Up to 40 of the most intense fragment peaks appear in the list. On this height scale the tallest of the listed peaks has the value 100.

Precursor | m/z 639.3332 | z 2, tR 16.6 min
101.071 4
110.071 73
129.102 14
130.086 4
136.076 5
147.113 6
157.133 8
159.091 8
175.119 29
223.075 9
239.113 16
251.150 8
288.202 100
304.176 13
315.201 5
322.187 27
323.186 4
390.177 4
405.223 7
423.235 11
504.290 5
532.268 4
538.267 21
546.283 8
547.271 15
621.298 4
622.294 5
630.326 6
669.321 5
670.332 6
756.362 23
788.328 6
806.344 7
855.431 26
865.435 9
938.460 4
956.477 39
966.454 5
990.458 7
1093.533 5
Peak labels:
- y1+ +R, 175.119
- y2+ +I, 288.202
- y4+ +ED, 532.268
- y6+ +SH, 756.362
- y7+ +V, 855.431
- y8+ +T, 956.477
- y9+ +H, 1093.533
- y9++, 547.271
- b3+ +ALH, 322.187
- b4+ +T, 423.235
- b9+, 990.458
- y8-H2O+, 938.460
- y9-H2O++, 538.267
- b3-H2O+, 304.176
- b4-H2O+, 405.223
- b5-H2O+, 504.290
- a2+, 157.133
- parent-H2O++, 630.326
- int. HT, 239.113
- int. LH, 251.150
- imm(H), 110.071
Best match: ALHTVSHEDIR (99%)
Molecular formula: C54H88N18O18 | Calculated monoisotopic mass: 1276.6524 Da | Mass error: -0.4 ppm | Backbone bonds with an ion: 7 of 10 | Protein match: Liprin-alpha-1 (PPFIA1, Q13136) | Location: 758-768 | Species: Homo sapiens | Measured neutral mass: 1276.652 Da

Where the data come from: Source species: Homo sapiens. Sample conditions: run type: fraction series; strain: MHCC97H; material: cells; health: hepatocellular carcinoma; method: Q Exactive, data-dependent LC-MS/MS. How were the ions fragmented? By HCD.